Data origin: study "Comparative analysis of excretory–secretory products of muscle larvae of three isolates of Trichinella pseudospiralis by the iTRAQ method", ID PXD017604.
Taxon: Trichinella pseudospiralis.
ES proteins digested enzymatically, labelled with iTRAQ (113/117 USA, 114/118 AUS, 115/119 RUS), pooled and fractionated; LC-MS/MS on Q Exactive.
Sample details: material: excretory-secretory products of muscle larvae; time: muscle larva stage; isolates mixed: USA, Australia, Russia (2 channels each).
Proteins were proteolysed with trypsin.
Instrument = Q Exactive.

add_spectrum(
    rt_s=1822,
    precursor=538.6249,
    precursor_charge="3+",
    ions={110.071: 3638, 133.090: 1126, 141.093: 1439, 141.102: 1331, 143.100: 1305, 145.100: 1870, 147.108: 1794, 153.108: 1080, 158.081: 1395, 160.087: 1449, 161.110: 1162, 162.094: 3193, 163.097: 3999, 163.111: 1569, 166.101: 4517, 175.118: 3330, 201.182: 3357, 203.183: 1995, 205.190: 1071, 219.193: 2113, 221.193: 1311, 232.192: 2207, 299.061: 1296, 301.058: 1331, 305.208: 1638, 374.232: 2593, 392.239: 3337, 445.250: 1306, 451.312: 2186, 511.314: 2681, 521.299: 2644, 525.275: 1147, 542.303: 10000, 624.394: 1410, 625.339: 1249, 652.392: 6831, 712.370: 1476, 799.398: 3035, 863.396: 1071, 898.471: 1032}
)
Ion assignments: 175.12: y1 +R, 445.25: y4 +AAQ, 542.30: y5 +P, 863.40: y8 +SSM[+15.9949], 392.24: b1 +[+304.2054]-S, 652.39: b3 +FI, 525.28: y5-17, 625.34: y6-64, 712.37: y7-64, 799.40: y8-64, 898.47: y9-64, 521.30: b2-18, 511.31: a2, 624.39: a3, 305.21: whole tag
Sequence: [+304.2054]-SFIVSSM[+15.9949]PAAQR
Est. probability: 0.99
Mods: an iTRAQ 8-plex tag on the N-terminus and oxidation on M7
Chemical formula: C63[13C]7H116N19[15N]O21S
Theoretical neutral mass: 1612.8550 Da
Precursor mass error: -1.3 ppm
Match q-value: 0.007